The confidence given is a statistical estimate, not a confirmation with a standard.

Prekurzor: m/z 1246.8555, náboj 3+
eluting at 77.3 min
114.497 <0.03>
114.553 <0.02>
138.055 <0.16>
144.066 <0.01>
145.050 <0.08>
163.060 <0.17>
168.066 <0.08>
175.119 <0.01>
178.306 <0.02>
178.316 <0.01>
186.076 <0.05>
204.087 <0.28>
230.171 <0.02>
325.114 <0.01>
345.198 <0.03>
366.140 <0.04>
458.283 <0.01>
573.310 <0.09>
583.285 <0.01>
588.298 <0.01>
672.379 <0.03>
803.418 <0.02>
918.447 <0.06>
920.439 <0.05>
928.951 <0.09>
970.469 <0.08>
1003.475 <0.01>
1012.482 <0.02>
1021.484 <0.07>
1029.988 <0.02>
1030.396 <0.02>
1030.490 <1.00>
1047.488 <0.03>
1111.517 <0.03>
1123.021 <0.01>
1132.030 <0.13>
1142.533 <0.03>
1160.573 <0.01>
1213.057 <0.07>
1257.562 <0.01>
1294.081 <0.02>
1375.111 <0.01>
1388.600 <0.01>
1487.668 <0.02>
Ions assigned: 175.119 = y1 | 583.285 = y5 | 345.198 = b1 | 458.283 = b2 | 573.310 = b3 | 672.379 = b4 | 803.418 = b5 | 918.447 = b6 | 1047.488 = b7 | 1160.573 = b8 | 138.055 = oxonium HexNAc fragment | 144.066 = oxonium HexNAc fragment | 168.066 = oxonium HexNAc-2H2O | 186.076 = oxonium HexNAc-H2O | 204.087 = oxonium HexNAc | 366.140 = oxonium HexHexNAc | 928.951 = Y0^2+ | 1030.490 = Y1^2+ | 1132.030 = Y2^2+ | 1213.057 = Y3^2+ | 1294.081 = Y4^2+ | 1375.111 = Y5^2+ | 230.171 = intact tag
Peptide call: [TMT6plex]-DIDVMDELNSTGYR plus an N-glycan near 1882 Da; its composition is open [90%]

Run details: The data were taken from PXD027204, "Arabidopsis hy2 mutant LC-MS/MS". Origin (species): Arabidopsis thaliana. Experimental condition: strain: Col-4; material: seedlings; genotype: wild type; medium: half-strength Murashige and Skoog, 1% sucrose, agar; fraction: 5. Proteins were proteolysed with trypsin. Instrument: Orbitrap Fusion Lumos, HCD.